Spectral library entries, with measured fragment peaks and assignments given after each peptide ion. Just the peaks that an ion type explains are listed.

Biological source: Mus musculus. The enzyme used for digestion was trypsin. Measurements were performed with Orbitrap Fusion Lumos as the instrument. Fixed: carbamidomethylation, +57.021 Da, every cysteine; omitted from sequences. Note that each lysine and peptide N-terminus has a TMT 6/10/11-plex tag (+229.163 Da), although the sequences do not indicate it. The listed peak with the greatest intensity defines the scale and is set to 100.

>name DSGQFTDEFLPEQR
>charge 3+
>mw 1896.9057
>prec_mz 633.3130
|mz|norm. int.|assignment|
|-----|-----|-----|
|120.081|100|imm. F|
|158.093|13|y1-NH3|
|175.119|36|y1|
|217.082|12|int(TD)|
|230.170|36|cleaved tag|
|245.077|13|int(DE)|
|286.152|12|y2-NH3|
|303.178|33|y2|
|345.198|11|b1|
|489.251|28|b3|
|512.248|13|y4-NH3|
|529.273|65|y4|
|589.315|27|a4|
|617.310|79|b4|
|642.356|18|y5|
|764.376|13|b5|
|789.424|14|y6|
|865.426|10|b6|
|980.452|26|b7|
|1109.495|11|b8|
|1110.496|12|b8 13C|
Confidence: high, 99%

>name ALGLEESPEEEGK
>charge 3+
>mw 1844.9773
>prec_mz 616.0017
|mz|norm. int.|assignment|
|-----|-----|-----|
|199.108|47|int(PE-CO)|
|227.103|45|int(PE)|
|230.170|67|cleaved tag|
|241.082|25|int(EE-H2O)|
|259.092|14|int(EE)|
|273.212|17|a1|
|301.208|42|b1|
|356.146|14|int(PEE)|
|376.276|35|y1|
|414.292|37|b2|
|433.298|100|y2|
|471.313|55|b3|
|556.403|23|a4|
|562.340|67|y3|
|584.398|59|b4|
|673.373|15|y4-H2O|
|685.446|19|a5|
|691.383|57|y4|
|713.440|92|b5|
|802.414|17|y5-H2O|
|814.489|16|a6|
|820.426|30|y5|
|842.482|62|b6|
|901.519|22|a7|
|917.477|19|y6|
|929.514|39|b7|
Confidence: high, 99%

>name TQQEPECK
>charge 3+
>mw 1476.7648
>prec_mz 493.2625
|mz|norm. int.|assignment|
|-----|-----|-----|
|230.171|98|cleaved tag|
|331.219|19|b1|
|376.276|100|y1|
|459.277|36|b2|
|536.308|26|y2|
|587.338|18|b3|
|665.353|11|y3|
|688.383|13|a4|
|716.378|14|b4|
|762.403|14|y4|
Confidence: high, 99%

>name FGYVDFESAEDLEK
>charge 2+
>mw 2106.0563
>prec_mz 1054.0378
|mz|norm. int.|assignment|
|-----|-----|-----|
|120.081|5|imm. F|
|136.076|6|imm. Y|
|221.092|2|int(GY)|
|230.171|100|cleaved tag|
|235.108|2|int(DF-CO)|
|263.103|3|int(DF)|
|349.244|14|a1|
|376.277|30|y1|
|377.239|19|b1|
|406.266|3|a2|
|434.261|26|b2|
|505.319|12|y2|
|569.329|29|a3|
|597.324|32|b3|
|618.404|22|y3|
|668.398|6|a4|
|696.393|10|b4|
|733.430|7|y4|
|811.420|45|b5|
|862.474|3|y5|
|930.492|4|a6|
|933.509|3|y6|
|958.488|7|b6|
|1020.542|7|y7|
|1059.537|5|a7|
|1087.530|11|b7|
|1149.586|2|y8|
|1174.562|5|b8|
|1296.653|5|y9|
|1374.641|2|b10|
|1489.669|7|b11|
Confidence: high, 99%

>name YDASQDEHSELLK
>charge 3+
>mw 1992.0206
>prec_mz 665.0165
|mz|norm. int.|assignment|
|-----|-----|-----|
|136.076|48|imm. Y|
|230.170|100|cleaved tag|
|376.276|92|y1|
|489.360|24|y2|
|508.263|20|b2|
|579.300|18|b3|
|602.443|19|y3|
|687.295|13|b10-H2O(2+)|
|731.486|10|y4|
|794.385|10|b5|
|818.519|41|y5|
|909.414|54|b6|
|1010.462|14|a7|
|1038.457|43|b7|
Confidence: high, 99%